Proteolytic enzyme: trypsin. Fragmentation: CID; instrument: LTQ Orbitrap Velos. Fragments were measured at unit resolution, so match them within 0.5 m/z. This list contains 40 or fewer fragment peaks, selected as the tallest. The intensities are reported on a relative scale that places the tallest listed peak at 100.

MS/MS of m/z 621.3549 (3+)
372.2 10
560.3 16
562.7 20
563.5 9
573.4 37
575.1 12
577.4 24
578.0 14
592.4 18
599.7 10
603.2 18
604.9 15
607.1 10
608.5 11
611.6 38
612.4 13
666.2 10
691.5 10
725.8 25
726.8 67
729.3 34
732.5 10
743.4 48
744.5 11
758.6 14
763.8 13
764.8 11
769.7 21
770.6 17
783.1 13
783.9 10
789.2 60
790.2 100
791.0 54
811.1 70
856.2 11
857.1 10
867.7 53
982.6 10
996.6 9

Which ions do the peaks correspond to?
811.1,y15++
867.7,y16++
743.4,y7+
611.6,y11++
725.8,y13++
560.3,b10++
758.6,b14++
575.1,y5+
744.5,y7+ isotope
372.2,y7++
982.6,b9+

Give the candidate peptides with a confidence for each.
KIGITQLVEHPALDATR 99%

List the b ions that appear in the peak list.
b9, b10 and b14.

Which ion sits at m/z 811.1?
The annotation at m/z 811.1 is y15++, which stands for the last 15 residues (GITQLVEHPALDATR), charge 2+.

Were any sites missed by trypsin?
1 found, after K1.

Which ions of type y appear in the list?
y5, y7, y11, y13, y15 and y16.